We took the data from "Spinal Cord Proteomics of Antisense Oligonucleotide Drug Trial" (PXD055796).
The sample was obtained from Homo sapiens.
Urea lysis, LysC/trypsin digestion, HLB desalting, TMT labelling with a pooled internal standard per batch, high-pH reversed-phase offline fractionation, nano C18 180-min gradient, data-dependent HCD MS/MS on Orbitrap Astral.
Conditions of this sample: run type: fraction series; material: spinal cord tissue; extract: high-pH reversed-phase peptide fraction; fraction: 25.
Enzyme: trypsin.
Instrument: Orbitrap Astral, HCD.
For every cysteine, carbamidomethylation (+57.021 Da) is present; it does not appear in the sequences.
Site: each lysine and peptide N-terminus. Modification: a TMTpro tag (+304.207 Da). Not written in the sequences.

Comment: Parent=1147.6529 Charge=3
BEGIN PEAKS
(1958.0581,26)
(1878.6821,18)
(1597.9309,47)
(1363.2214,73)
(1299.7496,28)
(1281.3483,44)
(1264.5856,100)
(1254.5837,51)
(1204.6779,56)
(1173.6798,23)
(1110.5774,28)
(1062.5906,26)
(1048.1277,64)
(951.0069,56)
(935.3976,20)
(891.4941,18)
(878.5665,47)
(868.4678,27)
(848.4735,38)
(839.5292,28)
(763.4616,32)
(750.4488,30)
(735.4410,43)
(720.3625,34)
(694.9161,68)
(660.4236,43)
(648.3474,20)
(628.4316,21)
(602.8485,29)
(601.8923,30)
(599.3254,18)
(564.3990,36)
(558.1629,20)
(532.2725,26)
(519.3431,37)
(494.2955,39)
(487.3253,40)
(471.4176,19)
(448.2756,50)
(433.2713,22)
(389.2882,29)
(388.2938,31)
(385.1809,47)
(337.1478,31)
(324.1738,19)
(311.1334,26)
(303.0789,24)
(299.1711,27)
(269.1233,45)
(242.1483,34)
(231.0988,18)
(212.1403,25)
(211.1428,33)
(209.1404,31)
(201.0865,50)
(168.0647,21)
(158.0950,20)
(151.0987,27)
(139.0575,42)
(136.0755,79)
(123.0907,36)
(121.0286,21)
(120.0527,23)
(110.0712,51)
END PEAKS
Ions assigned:
mz,ion
564.3990,y2
878.5665,y5
1299.7496,y9
1597.9309,y12
1062.5906,y18(2+)
433.2713,b1
1204.6779,b9
110.0712,imm(H)
Leading candidate: QTASVTLQAIAAQNAAVQAVNAHSNILK (prob. 0.90)
Precursor mass error: -0.8 ppm | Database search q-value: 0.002 | Protein: MICOS complex subunit MIC60 (IMMT, Q16891) | Location: 230-257 | Residues whose order the peaks leave open: T2-A9, A11-A16, V17-A19, V20-H23, S24-I26, L27-K28